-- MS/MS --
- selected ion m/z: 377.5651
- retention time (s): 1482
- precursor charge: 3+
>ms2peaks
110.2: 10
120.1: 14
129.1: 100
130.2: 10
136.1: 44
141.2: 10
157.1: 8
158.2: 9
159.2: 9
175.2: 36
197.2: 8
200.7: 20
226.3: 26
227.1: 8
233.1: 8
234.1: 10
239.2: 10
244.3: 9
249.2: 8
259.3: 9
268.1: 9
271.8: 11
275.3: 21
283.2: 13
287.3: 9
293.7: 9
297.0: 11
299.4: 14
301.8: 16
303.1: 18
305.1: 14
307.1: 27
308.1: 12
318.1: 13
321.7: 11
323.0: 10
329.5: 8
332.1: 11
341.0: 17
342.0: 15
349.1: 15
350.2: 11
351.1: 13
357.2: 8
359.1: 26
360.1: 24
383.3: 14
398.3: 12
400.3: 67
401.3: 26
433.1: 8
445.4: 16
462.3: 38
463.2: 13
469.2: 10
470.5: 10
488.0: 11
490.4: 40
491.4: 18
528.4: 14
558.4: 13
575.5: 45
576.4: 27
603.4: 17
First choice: RYGLLKPQR
Probability correct: 99%
Not ruled out: none in contention
Mods: none
Calculated monoisotopic mass: 1129.6720 Da
Intensity explained: 34%
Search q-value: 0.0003
Peak annotations: a1 at 129.1, y3 at 400.3, immonium Y at 136.1, b4 at 490.4, y1 at 175.2, y3 iso1 at 401.3, b4 iso1 at 491.4, b5 at 603.4, y4 at 528.4, y8²⁺ at 488.0, y1-NH3 at 158.2

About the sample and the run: The protease used was trypsin. Instrument and fragmentation method: Orbitrap Fusion, HCD. Fragment masses are of low resolution, good to about 0.5 m/z.